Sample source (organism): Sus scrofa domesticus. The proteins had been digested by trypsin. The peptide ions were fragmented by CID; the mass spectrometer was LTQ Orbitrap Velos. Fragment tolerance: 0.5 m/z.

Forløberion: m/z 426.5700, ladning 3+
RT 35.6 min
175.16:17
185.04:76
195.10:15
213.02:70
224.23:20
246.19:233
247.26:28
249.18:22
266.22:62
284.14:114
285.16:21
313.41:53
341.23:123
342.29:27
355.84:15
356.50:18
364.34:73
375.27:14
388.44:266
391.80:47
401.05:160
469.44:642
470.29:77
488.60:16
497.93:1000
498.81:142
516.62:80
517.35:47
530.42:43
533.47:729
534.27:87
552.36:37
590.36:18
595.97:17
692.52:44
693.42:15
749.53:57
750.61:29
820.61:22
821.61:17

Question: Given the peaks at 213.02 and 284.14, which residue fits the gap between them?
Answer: The residue matching the gap of 71.12 is alanine (A), residue mass 71.04.

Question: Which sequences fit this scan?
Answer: DPAGPLPLRDAR
Chance of being right: 99%

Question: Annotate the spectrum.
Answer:
497.93  y9++
533.47  y10++
469.44  y8++
388.44  y11+++
246.19  y2+
341.23  b4+
284.14  b3+
185.04  a2+
364.34  y6++
213.02  b2+
266.22  b3-H2O+
517.35  y4+
552.36  b11++
175.16  y1+

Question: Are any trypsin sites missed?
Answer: 1 (after R9).

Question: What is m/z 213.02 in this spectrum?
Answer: mz=213.02; ion=b2+; description=the first 2 residues (DP), charge 1+

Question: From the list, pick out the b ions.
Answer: b2, b3, b4 and b11.

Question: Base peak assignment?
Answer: For m/z 497.93, the assignment is y9++: the last 9 residues (GPLPLRDAR), charge 2+.